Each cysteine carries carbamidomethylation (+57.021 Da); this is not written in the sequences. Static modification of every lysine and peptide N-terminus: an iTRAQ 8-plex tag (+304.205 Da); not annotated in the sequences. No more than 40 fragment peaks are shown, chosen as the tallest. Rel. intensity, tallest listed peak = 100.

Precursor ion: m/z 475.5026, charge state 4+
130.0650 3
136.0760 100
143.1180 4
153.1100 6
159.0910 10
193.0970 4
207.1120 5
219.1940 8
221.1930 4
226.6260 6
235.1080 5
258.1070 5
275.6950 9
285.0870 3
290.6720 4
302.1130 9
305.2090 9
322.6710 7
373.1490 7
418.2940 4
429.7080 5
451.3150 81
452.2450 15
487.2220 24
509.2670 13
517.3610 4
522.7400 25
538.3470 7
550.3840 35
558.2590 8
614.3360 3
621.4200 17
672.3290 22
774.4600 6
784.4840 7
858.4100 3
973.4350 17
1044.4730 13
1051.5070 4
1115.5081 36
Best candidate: M(ox)GYWDAAYAVK, firm, 99%
PTMs: oxidation on M1
Calculated mass: 1897.9858 Da
Mass error: -2.4 ppm
Matched intensity: 76%
Backbone bonds with an ion: 10 of 10
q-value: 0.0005
Protein: Ribulose bisphosphate carboxylase large chain (rbcL, Q9TK52)
Protein's organism: Phaeodactylum tricornutum
Measured neutral mass: 1897.981 Da
Peaks accounted for: imm. Y at 136.0760; imm. W at 159.0910; int. AY-CO at 207.1120; int. AY at 235.1080; int. DAA at 258.1070; y_2++ at 275.6950; int. WD at 302.1130; intact tag at 305.2090; int. WDA at 373.1490; y_1+ at 451.3150; b_1+ at 452.2450; b_2+ at 509.2670; y_2+ at 550.3840; y_8++ at 614.3360; y_3+ at 621.4200; b_3+ at 672.3290; y_4+ at 784.4840; b_4+ at 858.4100; b_5+ at 973.4350; b_6+ at 1044.4730; b_7-CH4SO+ at 1051.5070; b_7+ at 1115.5081

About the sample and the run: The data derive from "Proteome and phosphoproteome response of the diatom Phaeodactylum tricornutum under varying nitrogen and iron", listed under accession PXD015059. The sample was prepared from Phaeodactylum tricornutum. Experimental condition: material: cells. Proteolytic enzyme: trypsin. The mass spectrometer was LTQ Orbitrap Velos.